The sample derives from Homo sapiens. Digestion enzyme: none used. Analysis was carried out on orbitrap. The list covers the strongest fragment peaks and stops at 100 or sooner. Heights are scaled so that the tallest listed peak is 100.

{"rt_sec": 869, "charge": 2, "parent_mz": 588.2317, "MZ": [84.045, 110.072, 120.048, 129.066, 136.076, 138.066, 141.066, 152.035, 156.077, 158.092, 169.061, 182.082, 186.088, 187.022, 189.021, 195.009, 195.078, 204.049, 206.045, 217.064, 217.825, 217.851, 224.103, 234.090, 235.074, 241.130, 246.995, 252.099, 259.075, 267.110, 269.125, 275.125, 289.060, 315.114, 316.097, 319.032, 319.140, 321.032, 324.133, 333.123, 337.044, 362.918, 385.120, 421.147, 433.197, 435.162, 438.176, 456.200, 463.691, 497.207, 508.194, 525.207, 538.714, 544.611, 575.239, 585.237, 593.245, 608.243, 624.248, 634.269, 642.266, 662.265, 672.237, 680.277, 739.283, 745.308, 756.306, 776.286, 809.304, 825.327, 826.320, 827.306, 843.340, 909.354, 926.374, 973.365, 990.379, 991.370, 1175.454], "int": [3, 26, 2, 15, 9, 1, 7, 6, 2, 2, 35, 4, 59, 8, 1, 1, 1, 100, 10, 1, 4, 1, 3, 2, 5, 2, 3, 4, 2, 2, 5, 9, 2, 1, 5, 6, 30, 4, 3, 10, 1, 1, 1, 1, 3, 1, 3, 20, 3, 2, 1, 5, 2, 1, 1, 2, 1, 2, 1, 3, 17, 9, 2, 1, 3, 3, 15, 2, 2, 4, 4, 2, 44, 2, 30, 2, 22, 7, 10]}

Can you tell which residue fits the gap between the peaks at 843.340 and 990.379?
The residue matching the gap of 147.039 is methionine (M) with oxidation, residue mass 147.035.

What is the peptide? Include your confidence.
#1 GQM[+15.9949]SNGEHHY 0.99

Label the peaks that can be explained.
y1 182.082
y2 319.140
y3 456.200
y4 585.237
y5 642.266
y6 756.306
y7 843.340
y8 990.379
b2 186.088
b3 333.123
y5-18 624.248
y6-17 739.283
y7-18 825.327
y7-17 826.320
y8-64 926.374
b2-17 169.061
b3-64 269.125
b3-18 315.114
b3-17 316.097
a2 158.092
precursor 1175.454
int. M[+15.9949]S-18 217.064
int. M[+15.9949]S 235.074
int. EH 267.110
int. HH 275.125
int. GEH 324.133
int. NGEH 438.176
imm E-18 84.045
imm H 110.072
imm Y 136.076

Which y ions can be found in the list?
y1, y2, y3, y4, y5, y6, y7 and y8.

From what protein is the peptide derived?
YTH domain-containing family protein 3 (YTHDF3, Q7Z739), residues 91 to 100.